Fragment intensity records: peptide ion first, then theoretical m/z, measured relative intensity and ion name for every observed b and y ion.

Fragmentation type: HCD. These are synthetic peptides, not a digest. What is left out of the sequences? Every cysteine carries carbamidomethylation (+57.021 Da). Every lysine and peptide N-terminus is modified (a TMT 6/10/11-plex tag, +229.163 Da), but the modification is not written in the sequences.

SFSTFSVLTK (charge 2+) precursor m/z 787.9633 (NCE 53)
```
peak(317.20, 100.0) <b1>
peak(376.28, 24.0) <y1>
peak(464.27, 33.0) <b2>
peak(477.32, 15.0) <y2>
peak(551.30, 35.0) <b3>
peak(590.41, 6.0) <y3>
peak(652.35, 26.0) <b4>
peak(689.48, 1.0) <y4>
peak(776.51, 1.0) <y5>
peak(799.42, 12.0) <b5>
peak(886.45, 9.0) <b6>
```

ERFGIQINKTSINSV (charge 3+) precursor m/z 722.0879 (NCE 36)
```
peak(205.12, 66.7) <y2>
peak(258.16, 16.7) <b2^2>
peak(319.16, 33.3) <y3>
peak(416.75, 16.7) <b5^2>
peak(480.78, 100.0) <b6^2>
peak(537.32, 33.3) <b7^2>
peak(594.34, 16.7) <b8^2>
peak(772.97, 33.3) <b9^2>
peak(823.49, 33.3) <b10^2>
peak(832.49, 16.7) <b5>
peak(867.01, 50.0) <b11^2>
peak(903.53, 16.7) <y14^2>
peak(923.55, 33.3) <b12^2>
peak(960.55, 16.7) <b6>
peak(977.58, 16.7) <y7>
peak(980.57, 50.0) <b13^2>
peak(1091.63, 16.7) <y8>
peak(1187.67, 16.7) <b8>
```

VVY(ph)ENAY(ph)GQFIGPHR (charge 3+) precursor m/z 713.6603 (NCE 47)
```
peak(175.12, 56.0) <y1>
peak(312.18, 7.0) <y2>
peak(329.24, 96.0) <b1>
peak(409.23, 14.0) <y3>
peak(428.31, 100.0) <b2>
peak(466.25, 49.0) <y4>
peak(579.34, 16.0) <y5>
peak(671.34, 33.0) <b3>
peak(726.40, 14.0) <y6>
peak(800.38, 16.0) <b4>
peak(854.46, 3.0) <y7>
peak(911.48, 10.0) <y8>
peak(914.42, 19.0) <b5>
peak(985.46, 6.0) <b6>
```

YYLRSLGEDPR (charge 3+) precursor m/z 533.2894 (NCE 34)
```
peak(175.12, 11.0) <y1>
peak(272.17, 87.0) <y2>
peak(393.23, 1.0) <b1>
peak(413.24, 2.0) <b4^2>
peak(556.30, 1.0) <b2>
peak(606.33, 5.0) <b8^2>
peak(663.85, 100.0) <b9^2>
peak(669.38, 1.0) <b3>
```

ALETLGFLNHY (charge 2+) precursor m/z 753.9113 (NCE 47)
```
peak(301.21, 53.0) <b1>
peak(319.14, 20.0) <y2>
peak(414.29, 41.0) <b2>
peak(433.18, 2.0) <y3>
peak(543.33, 92.0) <b3>
peak(644.38, 91.0) <b4>
peak(757.47, 35.0) <b5>
peak(814.49, 100.0) <b6>
peak(961.56, 14.0) <b7>
peak(1074.64, 1.0) <b8>
```

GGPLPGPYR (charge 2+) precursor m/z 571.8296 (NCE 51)
```
peak(175.12, 43.0) <y1>
peak(287.19, 23.0) <b1>
peak(338.18, 2.0) <y2>
peak(344.21, 100.0) <b2>
peak(435.24, 5.0) <y3>
peak(441.27, 23.0) <b3>
peak(492.26, 4.0) <y4>
peak(554.35, 51.0) <b4>
peak(589.31, 14.0) <y5>
peak(651.40, 2.0) <b5>
peak(702.39, 1.0) <y6>
peak(708.42, 12.0) <b6>
```

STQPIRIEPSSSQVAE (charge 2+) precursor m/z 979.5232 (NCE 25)
```
peak(148.06, 2.5) <y1>
peak(219.10, 4.9) <y2>
peak(317.20, 9.9) <b1>
peak(318.17, 4.9) <y3>
peak(418.25, 7.4) <b2>
peak(446.22, 2.5) <y4>
peak(533.26, 1.2) <y5>
peak(546.31, 28.4) <b3>
peak(577.84, 12.3) <b8^2>
peak(626.37, 1.2) <b9^2>
peak(658.35, 1.2) <y12^2>
peak(669.88, 2.5) <b10^2>
peak(713.40, 4.9) <b11^2>
peak(756.45, 4.9) <b5>
peak(756.91, 3.7) <b12^2>
peak(804.37, 30.9) <y8>
peak(820.94, 58.0) <b13^2>
peak(870.48, 100.0) <b14^2>
peak(906.00, 83.9) <b15^2>
peak(912.55, 3.7) <b6>
peak(933.42, 2.5) <y9>
peak(1025.63, 3.7) <b7>
peak(1046.50, 1.2) <y10>
peak(1154.67, 18.5) <b8>
peak(1412.74, 3.7) <y13>
```

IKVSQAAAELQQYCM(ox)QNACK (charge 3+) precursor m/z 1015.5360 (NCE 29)
```
peak(343.25, 4.0) <b1>
peak(350.76, 2.0) <b2^2>
peak(376.28, 24.0) <y1>
peak(400.29, 2.0) <b3^2>
peak(443.81, 2.0) <b4^2>
peak(498.74, 2.0) <y6^2>
peak(507.84, 8.0) <b5^2>
peak(536.31, 27.0) <y2>
peak(543.36, 14.0) <b6^2>
peak(578.76, 4.0) <y7^2>
peak(578.88, 30.0) <b7^2>
peak(607.34, 19.0) <y3>
peak(614.39, 35.0) <b8^2>
peak(678.92, 100.0) <b9^2>
peak(700.51, 5.0) <b2>
peak(721.39, 26.0) <y4>
peak(735.46, 39.0) <b10^2>
peak(788.35, 1.0) <y10^2>
peak(799.49, 41.0) <b11^2>
peak(849.45, 14.0) <y5>
peak(863.52, 35.0) <b12^2>
peak(886.61, 3.0) <b4>
peak(945.05, 11.0) <b13^2>
peak(996.48, 10.0) <y6>
peak(1014.67, 7.0) <b5>
peak(1025.06, 5.0) <b14^2>
peak(1085.71, 10.0) <b6>
peak(1098.58, 2.0) <b15^2>
peak(1156.51, 17.0) <y7>
peak(1156.75, 14.0) <b7>
peak(1162.61, 2.0) <b16^2>
peak(1227.78, 12.0) <b8>
peak(1319.57, 17.0) <y8>
peak(1356.83, 24.0) <b9>
peak(1447.63, 9.0) <y9>
peak(1469.91, 15.0) <b10>
peak(1575.69, 5.0) <y10>
peak(1597.97, 11.0) <b11>
peak(1688.78, 3.0) <y11>
peak(1726.03, 5.0) <b12>
peak(1889.09, 2.0) <b13>
```

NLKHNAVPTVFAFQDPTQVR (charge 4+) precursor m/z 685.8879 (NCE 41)
```
peak(175.12, 15.0) <y1>
peak(274.19, 4.0) <y2>
peak(300.68, 5.0) <y5^2>
peak(317.88, 4.0) <b4^3>
peak(344.21, 3.0) <b1>
peak(355.89, 23.0) <b5^3>
peak(379.57, 35.0) <b6^3>
peak(402.25, 4.0) <y3>
peak(407.78, 8.0) <b3^2>
peak(412.59, 14.0) <b7^3>
peak(457.30, 1.0) <b2>
peak(476.31, 14.0) <b4^2>
peak(478.63, 3.0) <b9^3>
peak(503.29, 5.0) <y4>
peak(533.33, 34.0) <b5^2>
peak(568.85, 70.0) <b6^2>
peak(600.35, 99.0) <y5>
peak(618.38, 100.0) <b7^2>
peak(666.91, 3.0) <b8^2>
peak(715.37, 12.0) <y6>
peak(717.44, 16.0) <b9^2>
peak(766.97, 8.0) <b10^2>
peak(814.56, 2.0) <b3>
peak(840.50, 4.0) <b11^2>
peak(843.43, 10.0) <y7>
peak(990.50, 5.0) <y8>
peak(1061.54, 3.0) <y9>
peak(1065.66, 2.0) <b5>
peak(1136.69, 3.0) <b6>
peak(1235.76, 3.0) <b7>
```

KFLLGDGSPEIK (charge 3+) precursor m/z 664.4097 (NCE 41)
```
peak(294.22, 29.0) <b1^2>
peak(358.23, 15.0) <y4^2>
peak(367.75, 56.0) <b2^2>
peak(376.28, 83.0) <y1>
peak(424.29, 77.0) <b3^2>
peak(480.84, 29.0) <b4^2>
peak(489.36, 69.0) <y2>
peak(509.35, 17.0) <b5^2>
peak(566.86, 100.0) <b6^2>
peak(587.43, 24.0) <b1>
peak(595.37, 27.0) <b7^2>
peak(618.40, 39.0) <y3>
peak(638.89, 30.0) <b8^2>
peak(715.46, 89.0) <y4>
peak(734.50, 17.0) <b2>
peak(751.93, 10.0) <b10^2>
peak(802.49, 9.0) <y5>
peak(808.48, 2.0) <b11^2>
peak(847.58, 19.0) <b3>
peak(859.51, 46.0) <y6>
peak(974.54, 11.0) <y7>
peak(1017.69, 5.0) <b5>
peak(1031.56, 25.0) <y8>
peak(1132.71, 19.0) <b6>
peak(1144.64, 10.0) <y9>
peak(1189.73, 9.0) <b7>
peak(1257.73, 3.0) <y10>
peak(1276.77, 10.0) <b8>
peak(1404.79, 5.0) <y11>
peak(1502.86, 3.0) <b10>
```